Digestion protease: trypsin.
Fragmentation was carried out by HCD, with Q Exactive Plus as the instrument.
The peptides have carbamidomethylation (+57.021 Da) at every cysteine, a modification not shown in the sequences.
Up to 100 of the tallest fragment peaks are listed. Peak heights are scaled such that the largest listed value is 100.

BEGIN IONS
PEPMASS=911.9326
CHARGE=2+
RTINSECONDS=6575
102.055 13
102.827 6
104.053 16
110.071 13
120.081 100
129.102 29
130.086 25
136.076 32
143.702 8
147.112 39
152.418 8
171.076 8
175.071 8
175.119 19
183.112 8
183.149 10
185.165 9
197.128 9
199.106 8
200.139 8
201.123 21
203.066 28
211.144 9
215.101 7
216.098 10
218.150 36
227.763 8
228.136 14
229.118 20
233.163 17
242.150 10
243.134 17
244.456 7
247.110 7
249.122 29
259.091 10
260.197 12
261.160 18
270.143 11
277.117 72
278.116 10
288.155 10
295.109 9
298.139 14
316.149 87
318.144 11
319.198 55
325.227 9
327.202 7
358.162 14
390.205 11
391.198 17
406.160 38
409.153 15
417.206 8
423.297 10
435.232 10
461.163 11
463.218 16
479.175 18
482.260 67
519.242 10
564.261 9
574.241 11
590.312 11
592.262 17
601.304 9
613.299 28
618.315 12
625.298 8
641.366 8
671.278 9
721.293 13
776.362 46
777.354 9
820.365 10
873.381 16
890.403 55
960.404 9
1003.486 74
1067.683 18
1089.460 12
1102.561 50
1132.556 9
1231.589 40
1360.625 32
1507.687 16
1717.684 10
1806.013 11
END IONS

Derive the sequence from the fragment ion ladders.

The precursor's neutral mass is 1821.851 Da, given m/z 911.9326 and charge 2+.

y ladder (C-terminus first), start = water + proton (19.018):
y1 147.112: +128.094 = K
y2 218.150: +71.038 = A
y3 319.198: +101.048 = T
y4 482.260: +163.062 = Y
y5 613.299: +131.039 = M
y6 776.362: +163.063 = Y
y7 890.403: +114.041 = N
y8 1003.486: +113.083 = L/I
y9 1102.561: +99.075 = V
y10 1231.589: +129.028 = E
y11 1360.625: +129.036 = E
y12 1507.687: +147.062 = F
MH+ minus the last y ion: 315.17 = a gap of unknown composition

b series read N-terminus first; origin at a proton (1.007):
b2 203.066: +202.059 = possibly A + M, or D + S
b3 316.149: +113.083 = L/I
b4 463.218: +147.069 = F
b5 592.262: +129.044 = E
b6 721.293: +129.031 = E
b7 820.365: +99.072 = V

So far the sequence reads {202.059}LFEEVLNYMYTAK, with masses in place of the unread parts. Each L may be isoleucine.

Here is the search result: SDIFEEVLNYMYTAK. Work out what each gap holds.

202.059 = SD (calculated 202.059)
Its calculated mass is 1821.850 Da, and the precursor gives 1821.851.

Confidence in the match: firm
Assigned peaks:
mz,ion
147.11,y1
218.15,y2
319.20,y3
482.26,y4
613.30,y5
776.36,y6
890.40,y7
1003.49,y8
1102.56,y9
1231.59,y10
1360.63,y11
1507.69,y12
203.07,b2
316.15,b3
463.22,b4
592.26,b5
721.29,b6
820.37,b7
129.10,y1-H2O
130.09,y1-NH3
200.14,y2-H2O
201.12,y2-NH3
873.38,y7-NH3
298.14,b3-H2O
574.24,b5-H2O
175.07,a2
288.16,a3
564.26,a5
229.12,int DI
233.16,int IF-CO
249.12,int FE-CO
259.09,int EE
261.16,int IF
277.12,int FE
295.11,int YM
327.20,int VLN
358.16,int EEV
391.20,int LNY
406.16,int FEE
409.15,int NYM
519.24,int IFEE
102.06,imm. E
104.05,imm. M
120.08,imm. F
136.08,imm. Y